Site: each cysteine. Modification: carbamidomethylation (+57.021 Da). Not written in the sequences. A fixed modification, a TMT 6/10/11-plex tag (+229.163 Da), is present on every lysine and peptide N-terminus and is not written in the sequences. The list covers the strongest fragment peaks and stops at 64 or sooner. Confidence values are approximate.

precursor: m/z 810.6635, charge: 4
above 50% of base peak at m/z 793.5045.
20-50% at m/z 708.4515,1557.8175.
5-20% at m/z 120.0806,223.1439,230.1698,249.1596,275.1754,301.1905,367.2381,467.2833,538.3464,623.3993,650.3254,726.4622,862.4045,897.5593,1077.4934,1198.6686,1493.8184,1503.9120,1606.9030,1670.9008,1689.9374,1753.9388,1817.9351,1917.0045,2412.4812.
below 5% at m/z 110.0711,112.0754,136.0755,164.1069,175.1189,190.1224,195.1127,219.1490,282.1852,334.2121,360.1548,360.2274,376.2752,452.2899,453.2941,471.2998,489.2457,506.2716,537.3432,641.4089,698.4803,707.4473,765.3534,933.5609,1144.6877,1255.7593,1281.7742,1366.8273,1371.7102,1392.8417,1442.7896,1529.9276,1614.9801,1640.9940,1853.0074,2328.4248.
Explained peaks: 120.0806: F immonium | 136.0755: Y immonium | 175.1189: y1+ | 230.1698: cleaved tag | 360.1548: internal PFD | 489.2457: y4-NH3+ | 506.2716: y4+ | 650.3254: y6+ | 765.3534: y7+ | 862.4045: y8+ | 897.5593: b3+ | 1077.4934: y10+ | 1198.6686: b6+ | 1442.7896: b8+ | 1493.8184: b9-CH4SO+ | 1557.8175: b9+ | 1606.9030: b10-CH4SO+ | 1670.9008: b10+ | 1753.9388: b11-CH4SO+ | 1817.9351: b11+ | 1853.0074: b12-CH4SO+ | 1917.0045: b12+
Possible identities:
- YFKPGM[Oxidation]PFDLM[Oxidation]VFVTNPDGSPAYR: 95%
Modified residues: oxidation on M6 and oxidation on M11 | Elemental formula: C145[13C]8H225N31[15N]2O40S2 | Precursor error: +0.4 ppm | Backbone bonds with an ion: 13 of 23 | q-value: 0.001 | From protein: Complement C3 (C3, P01024) | Organism: Homo sapiens | Order taken from the database: Y1-K3, P4-M6, P7-F8, F13-V14, T15-N16, G19-S20, P21-Y23

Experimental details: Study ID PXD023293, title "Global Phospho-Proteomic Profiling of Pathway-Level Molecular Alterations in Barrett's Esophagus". The sample was sourced from Homo sapiens. Recorded for this sample: material: esophageal biopsy; multiplexed: Barrett's esophagus, paired adjacent normal and non-Barrett's control biopsies. Peptides were generated by digestion with trypsin. Measured on Q Exactive HF-X. Note that fragments of known charge are reported as if singly charged.